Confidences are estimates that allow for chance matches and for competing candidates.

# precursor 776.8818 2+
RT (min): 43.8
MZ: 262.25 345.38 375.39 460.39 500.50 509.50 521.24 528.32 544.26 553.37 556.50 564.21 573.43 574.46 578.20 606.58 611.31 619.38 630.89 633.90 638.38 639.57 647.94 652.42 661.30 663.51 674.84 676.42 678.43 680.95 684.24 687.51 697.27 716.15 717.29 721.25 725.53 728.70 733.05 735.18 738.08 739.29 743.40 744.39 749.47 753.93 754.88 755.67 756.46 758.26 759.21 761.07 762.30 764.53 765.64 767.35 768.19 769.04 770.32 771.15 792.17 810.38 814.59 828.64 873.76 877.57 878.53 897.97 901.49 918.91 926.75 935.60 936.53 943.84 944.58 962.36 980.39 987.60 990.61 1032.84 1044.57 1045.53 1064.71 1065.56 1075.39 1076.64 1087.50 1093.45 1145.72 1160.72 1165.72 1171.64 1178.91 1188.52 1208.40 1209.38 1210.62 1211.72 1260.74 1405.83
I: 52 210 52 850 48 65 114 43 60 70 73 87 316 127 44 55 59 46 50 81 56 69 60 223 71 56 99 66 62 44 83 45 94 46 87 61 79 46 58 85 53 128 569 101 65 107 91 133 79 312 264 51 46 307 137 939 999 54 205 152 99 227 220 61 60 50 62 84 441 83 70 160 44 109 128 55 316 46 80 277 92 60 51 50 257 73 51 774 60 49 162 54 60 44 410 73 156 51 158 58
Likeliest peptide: YEDLMSAGIIDPTK
Assignment confidence: 0.99
Other candidates: none in contention
Modified residues: none; Theoretical neutral mass: 1551.7491 Da; Mass error: -0.0 ppm; Intensity explained: 48%; Measured neutral mass: 1551.749 Da; Residues the ladder does not order: Y1-E2, G8-I9, P12-K14
Assigned peaks:
345.38,y3+
460.39,y4+
521.24,b4+
573.43,y5+
574.46,y5+ isotope
652.42,b5+
721.25,b6-H2O+
725.53,y7-H2O+
739.29,b6+
743.40,y7+
744.39,y7+ isotope
768.19,precursor-H2O++
810.38,b7+
814.59,y8+
901.49,y9+
962.36,b9-H2O+
980.39,b9+
1032.84,y10+
1093.45,b10+
1145.72,y11+
1208.40,b11+
1209.38,b11+ isotope
1260.74,y12+

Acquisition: Digestion was done with trypsin. The mass spectrometer used for acquisition was LTQ Orbitrap. Expect fragment mass errors of up to 0.5 m/z.